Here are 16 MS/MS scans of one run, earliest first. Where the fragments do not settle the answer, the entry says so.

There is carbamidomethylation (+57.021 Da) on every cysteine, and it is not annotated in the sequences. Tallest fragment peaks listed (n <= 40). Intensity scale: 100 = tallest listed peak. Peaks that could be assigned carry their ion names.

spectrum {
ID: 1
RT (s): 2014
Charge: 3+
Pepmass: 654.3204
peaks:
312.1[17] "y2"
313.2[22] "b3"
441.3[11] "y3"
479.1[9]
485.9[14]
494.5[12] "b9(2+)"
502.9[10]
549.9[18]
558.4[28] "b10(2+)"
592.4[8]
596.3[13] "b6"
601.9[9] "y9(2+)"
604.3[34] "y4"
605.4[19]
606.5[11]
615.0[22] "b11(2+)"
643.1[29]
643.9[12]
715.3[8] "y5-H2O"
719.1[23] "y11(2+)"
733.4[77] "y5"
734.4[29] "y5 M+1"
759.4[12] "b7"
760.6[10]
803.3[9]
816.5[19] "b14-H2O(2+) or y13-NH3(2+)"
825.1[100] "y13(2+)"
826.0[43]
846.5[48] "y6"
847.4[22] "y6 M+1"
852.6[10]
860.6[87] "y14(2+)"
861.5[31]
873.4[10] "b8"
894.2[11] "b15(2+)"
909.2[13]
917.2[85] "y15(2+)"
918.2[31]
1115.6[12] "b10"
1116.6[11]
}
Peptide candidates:
#1 KLAPDAYNNQIEYEHR	99%

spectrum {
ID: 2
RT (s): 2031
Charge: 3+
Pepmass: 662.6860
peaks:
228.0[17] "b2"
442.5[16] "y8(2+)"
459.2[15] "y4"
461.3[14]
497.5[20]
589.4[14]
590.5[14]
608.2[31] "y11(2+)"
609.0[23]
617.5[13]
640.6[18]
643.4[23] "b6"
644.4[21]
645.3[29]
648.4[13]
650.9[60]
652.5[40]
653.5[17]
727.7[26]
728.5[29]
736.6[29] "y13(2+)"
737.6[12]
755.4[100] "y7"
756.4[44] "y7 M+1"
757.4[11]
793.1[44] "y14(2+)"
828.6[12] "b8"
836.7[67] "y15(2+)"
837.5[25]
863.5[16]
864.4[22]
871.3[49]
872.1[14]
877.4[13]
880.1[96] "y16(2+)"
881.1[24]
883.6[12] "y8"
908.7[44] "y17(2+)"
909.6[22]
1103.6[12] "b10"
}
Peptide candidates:
#1 K(ac)GSSLQQGFQKPAQAVNR	95%
#2 (ac)-KGSSLQQGFQKPAQAVNR	5%
The fragments leave the site open.

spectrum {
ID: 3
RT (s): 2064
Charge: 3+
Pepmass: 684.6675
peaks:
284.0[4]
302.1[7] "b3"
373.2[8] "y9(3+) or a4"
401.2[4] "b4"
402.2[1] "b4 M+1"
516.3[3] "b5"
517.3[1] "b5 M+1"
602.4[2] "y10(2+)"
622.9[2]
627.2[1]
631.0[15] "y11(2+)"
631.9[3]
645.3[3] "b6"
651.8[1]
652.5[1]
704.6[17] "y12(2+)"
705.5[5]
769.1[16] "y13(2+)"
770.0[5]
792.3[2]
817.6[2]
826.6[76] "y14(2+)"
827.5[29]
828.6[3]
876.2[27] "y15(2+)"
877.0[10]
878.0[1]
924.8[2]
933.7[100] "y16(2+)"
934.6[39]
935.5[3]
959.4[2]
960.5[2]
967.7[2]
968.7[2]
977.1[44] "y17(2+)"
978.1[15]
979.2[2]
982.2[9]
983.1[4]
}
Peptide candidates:
#1 VSDVDEFGSVEAQEEKKR	99%

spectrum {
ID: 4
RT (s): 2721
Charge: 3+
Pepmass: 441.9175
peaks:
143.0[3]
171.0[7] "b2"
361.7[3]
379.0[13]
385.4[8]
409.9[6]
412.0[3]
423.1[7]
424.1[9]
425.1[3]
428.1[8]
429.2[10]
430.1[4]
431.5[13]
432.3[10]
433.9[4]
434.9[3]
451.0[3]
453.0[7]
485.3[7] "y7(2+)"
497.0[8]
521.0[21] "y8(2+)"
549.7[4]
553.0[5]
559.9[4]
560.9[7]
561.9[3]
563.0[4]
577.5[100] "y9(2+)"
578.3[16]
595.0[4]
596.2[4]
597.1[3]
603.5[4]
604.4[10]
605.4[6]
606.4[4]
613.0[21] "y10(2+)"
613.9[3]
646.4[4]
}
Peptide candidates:
#1 VALADKYFAK(ac)R	65%
#2 VALADK(ac)YFAKR	30%
The fragments leave the site open.

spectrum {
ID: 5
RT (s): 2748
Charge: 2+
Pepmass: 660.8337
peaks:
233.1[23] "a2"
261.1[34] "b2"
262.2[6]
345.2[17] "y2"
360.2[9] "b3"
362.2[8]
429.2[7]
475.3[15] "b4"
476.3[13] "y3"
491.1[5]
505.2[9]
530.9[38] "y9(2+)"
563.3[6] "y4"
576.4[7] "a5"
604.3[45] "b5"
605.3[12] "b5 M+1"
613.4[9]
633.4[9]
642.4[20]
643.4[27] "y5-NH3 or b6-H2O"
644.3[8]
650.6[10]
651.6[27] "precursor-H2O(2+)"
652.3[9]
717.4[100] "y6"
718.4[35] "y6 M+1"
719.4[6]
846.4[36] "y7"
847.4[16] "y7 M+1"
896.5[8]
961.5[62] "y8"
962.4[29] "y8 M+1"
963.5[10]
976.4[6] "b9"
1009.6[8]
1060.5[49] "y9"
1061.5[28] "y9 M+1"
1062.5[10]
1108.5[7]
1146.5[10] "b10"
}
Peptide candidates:
#1 IFVDEGPSMK(ac)R	99%

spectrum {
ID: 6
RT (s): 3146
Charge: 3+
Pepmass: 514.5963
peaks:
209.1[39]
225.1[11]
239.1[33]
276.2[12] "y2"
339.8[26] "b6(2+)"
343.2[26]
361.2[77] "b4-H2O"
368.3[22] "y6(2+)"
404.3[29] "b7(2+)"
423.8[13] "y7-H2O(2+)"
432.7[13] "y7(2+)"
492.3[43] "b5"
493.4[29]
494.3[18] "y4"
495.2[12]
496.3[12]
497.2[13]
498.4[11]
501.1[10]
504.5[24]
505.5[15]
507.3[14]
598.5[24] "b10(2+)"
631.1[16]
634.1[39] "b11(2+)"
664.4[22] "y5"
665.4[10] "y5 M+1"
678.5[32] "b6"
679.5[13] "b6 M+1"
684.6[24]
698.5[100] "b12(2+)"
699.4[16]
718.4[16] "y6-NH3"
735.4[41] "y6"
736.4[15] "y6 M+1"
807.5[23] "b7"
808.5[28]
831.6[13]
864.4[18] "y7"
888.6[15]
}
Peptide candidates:
#1 HGLALWEAK(ac)M(ox)AEK	99%

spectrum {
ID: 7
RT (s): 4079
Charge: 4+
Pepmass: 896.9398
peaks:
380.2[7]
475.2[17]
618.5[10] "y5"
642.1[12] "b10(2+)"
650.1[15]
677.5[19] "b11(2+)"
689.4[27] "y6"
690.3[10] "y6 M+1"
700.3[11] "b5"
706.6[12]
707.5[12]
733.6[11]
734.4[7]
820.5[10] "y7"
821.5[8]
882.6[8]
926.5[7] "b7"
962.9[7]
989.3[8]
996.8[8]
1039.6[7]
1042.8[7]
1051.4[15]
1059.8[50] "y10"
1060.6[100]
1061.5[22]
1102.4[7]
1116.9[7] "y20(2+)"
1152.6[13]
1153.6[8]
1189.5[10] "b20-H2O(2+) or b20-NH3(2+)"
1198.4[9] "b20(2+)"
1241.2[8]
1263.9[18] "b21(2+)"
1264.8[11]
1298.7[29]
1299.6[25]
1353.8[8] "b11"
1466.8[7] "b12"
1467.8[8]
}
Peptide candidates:
#1 LDRWEPELNEAIPNDERDTTMPAAMATTLRK	90%

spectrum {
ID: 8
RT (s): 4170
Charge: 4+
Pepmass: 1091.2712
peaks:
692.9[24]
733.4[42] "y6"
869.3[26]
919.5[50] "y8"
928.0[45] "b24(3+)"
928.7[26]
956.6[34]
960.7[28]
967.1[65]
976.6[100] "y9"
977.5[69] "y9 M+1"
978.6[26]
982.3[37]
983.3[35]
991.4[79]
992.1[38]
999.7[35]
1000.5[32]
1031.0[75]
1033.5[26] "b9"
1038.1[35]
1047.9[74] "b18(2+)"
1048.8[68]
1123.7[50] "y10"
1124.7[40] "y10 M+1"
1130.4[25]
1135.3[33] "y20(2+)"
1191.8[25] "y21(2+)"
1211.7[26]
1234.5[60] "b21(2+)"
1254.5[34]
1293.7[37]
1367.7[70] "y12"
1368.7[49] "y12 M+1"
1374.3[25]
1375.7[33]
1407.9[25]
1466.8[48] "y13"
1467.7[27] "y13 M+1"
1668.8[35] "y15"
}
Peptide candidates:
#1 EDNREFGGKPEDEQLHVLPLYKVSDVDEFGSVEAQEEK	90%

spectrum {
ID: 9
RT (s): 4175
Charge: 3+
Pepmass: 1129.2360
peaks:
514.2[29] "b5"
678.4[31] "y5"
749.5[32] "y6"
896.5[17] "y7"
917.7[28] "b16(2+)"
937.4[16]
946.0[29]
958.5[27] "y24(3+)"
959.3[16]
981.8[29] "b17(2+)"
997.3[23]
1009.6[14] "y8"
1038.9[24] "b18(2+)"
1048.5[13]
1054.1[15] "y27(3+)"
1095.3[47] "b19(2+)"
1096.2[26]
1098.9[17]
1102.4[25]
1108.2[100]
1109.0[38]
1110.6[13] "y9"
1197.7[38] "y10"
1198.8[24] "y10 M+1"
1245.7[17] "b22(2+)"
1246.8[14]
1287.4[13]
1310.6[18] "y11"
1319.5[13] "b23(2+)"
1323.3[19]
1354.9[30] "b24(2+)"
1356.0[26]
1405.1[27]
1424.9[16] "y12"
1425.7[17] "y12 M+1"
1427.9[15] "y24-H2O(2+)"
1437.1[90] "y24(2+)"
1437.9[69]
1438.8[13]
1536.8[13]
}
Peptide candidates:
#1 LLGDDPKEEEKLESHLQNLSTLM(ox)APTYK(ac)K	90%

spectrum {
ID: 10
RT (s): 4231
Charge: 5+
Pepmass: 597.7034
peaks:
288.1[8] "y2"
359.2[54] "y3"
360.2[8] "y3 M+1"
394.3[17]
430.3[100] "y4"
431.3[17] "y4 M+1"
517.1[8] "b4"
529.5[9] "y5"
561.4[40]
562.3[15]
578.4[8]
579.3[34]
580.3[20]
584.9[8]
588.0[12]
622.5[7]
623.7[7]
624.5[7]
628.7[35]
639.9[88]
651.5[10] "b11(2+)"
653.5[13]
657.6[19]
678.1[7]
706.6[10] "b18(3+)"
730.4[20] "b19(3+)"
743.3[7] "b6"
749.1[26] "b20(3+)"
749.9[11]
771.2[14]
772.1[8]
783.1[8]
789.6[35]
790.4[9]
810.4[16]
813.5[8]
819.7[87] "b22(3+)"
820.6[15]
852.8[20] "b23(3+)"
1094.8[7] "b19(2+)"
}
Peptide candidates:
#1 CVEQIIEKDEGPFYTHLGAGPNVAAIR	99%

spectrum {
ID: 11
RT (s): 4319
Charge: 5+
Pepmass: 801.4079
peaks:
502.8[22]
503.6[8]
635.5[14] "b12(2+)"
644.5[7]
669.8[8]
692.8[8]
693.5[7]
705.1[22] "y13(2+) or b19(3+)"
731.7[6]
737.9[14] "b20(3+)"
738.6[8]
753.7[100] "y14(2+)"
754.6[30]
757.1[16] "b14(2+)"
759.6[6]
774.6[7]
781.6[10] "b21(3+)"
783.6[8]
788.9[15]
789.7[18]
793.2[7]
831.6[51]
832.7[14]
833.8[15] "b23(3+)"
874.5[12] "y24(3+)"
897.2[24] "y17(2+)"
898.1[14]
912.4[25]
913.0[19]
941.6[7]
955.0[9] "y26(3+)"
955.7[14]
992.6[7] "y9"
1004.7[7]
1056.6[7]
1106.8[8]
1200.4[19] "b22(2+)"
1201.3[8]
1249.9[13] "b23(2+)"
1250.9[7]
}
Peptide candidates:
#1 IKHTAIDGGTFQNEITDRNVMGVPAVFVNGKEFGQGR	90%

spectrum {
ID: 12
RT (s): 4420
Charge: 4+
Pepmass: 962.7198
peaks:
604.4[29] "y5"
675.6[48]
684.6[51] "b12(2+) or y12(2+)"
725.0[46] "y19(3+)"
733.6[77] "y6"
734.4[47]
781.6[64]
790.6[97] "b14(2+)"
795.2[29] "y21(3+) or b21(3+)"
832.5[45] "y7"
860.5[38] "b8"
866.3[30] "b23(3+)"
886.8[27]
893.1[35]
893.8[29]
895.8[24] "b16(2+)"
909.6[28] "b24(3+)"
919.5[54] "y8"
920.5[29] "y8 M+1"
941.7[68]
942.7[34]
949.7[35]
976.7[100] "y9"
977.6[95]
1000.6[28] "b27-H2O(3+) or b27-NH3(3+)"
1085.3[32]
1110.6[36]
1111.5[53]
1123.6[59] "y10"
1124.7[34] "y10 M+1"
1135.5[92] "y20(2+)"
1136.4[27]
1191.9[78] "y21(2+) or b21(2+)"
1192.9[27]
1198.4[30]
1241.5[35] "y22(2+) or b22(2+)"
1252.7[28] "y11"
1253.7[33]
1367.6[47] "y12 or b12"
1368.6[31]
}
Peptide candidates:
#1 EFGGKPEDEQLHVLPLYKVSDVDEFGSVEAQEEK	90%

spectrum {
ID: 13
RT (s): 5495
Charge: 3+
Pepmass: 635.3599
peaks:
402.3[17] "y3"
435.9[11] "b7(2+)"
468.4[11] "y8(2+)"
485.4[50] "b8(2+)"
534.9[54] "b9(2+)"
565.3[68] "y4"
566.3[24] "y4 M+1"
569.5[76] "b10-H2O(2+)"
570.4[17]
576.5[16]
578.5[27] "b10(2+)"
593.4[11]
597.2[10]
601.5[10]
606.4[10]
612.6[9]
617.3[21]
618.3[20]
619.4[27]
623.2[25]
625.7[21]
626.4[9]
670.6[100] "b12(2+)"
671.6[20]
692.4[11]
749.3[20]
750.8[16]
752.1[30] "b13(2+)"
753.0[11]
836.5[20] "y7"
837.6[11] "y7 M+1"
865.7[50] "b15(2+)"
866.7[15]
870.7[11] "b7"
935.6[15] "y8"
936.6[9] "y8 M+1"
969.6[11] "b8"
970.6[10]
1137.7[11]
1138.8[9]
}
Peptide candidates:
#1 MK(ac)VAK(ac)DLVVSLAYQVR	65%
#2 (ac)-MKVAK(ac)DLVVSLAYQVR	15%
#3 (ac)-MK(ac)VAKDLVVSLAYQVR	10%
The fragments leave the site open.

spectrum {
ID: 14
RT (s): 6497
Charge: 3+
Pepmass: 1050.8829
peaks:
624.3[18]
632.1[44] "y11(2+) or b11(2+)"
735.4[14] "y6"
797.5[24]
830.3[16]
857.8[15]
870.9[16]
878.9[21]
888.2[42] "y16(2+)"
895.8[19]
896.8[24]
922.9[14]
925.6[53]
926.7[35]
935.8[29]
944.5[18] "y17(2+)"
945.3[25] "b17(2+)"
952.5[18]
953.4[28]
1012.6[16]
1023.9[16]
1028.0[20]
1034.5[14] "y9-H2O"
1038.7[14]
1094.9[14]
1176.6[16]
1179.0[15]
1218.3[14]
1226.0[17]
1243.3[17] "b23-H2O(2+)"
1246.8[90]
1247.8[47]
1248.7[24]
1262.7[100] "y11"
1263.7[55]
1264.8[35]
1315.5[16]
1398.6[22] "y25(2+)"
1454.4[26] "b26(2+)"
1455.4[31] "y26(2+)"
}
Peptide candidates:
#1 IKNSVETMM(ox)VNLQGVDIPLGM(ox)ISQYLPK	45%
#2 IKNSVETM(ox)MVNLQGVDIPLGM(ox)ISQYLPK	45%
The fragments leave the site open.

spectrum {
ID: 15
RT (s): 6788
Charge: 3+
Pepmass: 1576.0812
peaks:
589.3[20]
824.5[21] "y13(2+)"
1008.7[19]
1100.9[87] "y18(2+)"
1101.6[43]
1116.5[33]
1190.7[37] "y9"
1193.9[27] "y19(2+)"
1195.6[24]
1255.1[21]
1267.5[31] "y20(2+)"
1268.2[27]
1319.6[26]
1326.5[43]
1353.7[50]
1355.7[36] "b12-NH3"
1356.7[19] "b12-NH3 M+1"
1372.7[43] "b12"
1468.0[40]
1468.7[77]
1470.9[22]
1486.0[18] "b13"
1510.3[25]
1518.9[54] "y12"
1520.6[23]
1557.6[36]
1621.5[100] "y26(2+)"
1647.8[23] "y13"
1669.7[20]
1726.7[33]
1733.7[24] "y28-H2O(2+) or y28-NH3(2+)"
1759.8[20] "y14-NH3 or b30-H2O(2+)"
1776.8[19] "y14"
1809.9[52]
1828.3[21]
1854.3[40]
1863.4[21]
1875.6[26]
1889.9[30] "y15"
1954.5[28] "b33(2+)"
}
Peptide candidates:
#1 QATEDRLTSAK(ac)ELPYFEGDFWPNVLEESIKELEQEEEER	90%

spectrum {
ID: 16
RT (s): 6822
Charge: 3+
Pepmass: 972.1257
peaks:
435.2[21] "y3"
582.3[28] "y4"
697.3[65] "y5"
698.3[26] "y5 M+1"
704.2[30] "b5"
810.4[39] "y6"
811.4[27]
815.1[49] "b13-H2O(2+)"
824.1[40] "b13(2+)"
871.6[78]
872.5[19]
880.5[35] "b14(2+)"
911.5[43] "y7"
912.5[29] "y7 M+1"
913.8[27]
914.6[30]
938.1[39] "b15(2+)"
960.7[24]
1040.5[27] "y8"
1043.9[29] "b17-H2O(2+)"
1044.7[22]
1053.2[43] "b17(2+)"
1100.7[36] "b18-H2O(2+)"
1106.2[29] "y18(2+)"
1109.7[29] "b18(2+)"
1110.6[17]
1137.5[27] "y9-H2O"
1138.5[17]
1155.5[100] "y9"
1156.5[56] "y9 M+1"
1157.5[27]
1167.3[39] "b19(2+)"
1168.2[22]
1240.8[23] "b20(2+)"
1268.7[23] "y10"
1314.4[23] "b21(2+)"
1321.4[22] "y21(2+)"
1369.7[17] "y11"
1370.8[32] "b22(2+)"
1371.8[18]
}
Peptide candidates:
#1 CLDWEPKIDMQETIDETLDFFLR	99%

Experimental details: The digest was prepared with trypsin. Which instrument and fragmentation? LTQ Orbitrap Elite and CID. Fragments were measured at unit resolution, so match them within 0.5 m/z.